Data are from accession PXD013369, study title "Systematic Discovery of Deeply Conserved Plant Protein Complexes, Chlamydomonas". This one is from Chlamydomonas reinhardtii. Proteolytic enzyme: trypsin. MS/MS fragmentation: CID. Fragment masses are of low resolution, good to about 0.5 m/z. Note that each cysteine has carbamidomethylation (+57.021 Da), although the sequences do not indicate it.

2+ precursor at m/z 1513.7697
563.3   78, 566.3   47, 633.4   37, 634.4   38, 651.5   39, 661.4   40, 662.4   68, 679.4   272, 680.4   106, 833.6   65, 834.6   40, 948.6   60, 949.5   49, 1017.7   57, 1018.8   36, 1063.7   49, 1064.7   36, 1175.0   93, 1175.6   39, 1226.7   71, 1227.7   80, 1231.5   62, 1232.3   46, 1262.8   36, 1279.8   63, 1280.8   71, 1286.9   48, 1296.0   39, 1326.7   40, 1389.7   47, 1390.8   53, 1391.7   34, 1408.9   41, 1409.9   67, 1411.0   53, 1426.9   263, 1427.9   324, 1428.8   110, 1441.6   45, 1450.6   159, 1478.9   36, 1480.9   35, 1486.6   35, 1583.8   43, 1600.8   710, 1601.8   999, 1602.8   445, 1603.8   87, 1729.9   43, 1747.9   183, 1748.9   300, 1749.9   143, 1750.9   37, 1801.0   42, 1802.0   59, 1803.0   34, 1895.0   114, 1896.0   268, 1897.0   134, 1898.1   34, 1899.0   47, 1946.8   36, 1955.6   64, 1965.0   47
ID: AGPLVQIPLQDFFPNYYDDSLELMLK
Estimated confidence: fairly high
Alternative assignments: none found
Mods: none; Formula: C142H212N30O41S; Calculated monoisotopic mass: 3025.5147 Da; Backbone bonds with an ion: 12 of 25; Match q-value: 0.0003; Species: Chlamydomonas reinhardtii; Neutral mass: 3025.525 Da; Residues the ladder does not order: A1-Q6, P8-Q10, P14-N15, S20-L21, E22-K26
Marked peaks:
| m/z | ion |
|---|---|
| 1600.8 | y13 |
| 679.4 | b7 |
| 1426.9 | b13 |
| 1747.9 | y14 |
| 1895.0 | y15 |
| 680.4 | b7 M+1 |
| 1175.0 | y19^2 |
| 1226.7 | y10 |
| 662.4 | b7-NH3 |
| 1409.9 | b13-NH3 |
| 833.6 | y7 |
| 1279.8 | b12 |
| 948.6 | y8 |
| 1802.0 | b16 M+1 |
| 1017.7 | b10 |
| 1411.0 | b13-NH3 M+1 |
| 1063.7 | y9 |
| 566.3 | b6 |
| 1389.7 | y11 |
| 1729.9 | y14-H2O |
| 1583.8 | y13-NH3 |
| 1801.0 | b16 |
| 1408.9 | b13-H2O |
| 661.4 | b7-H2O |
| 834.6 | y7 M+1 |
| 651.5 | a7 |
| 633.4 | y5 |
| 1064.7 | y9 M+1 |
| 1262.8 | b12-NH3 |
| 1018.8 | b10 M+1 |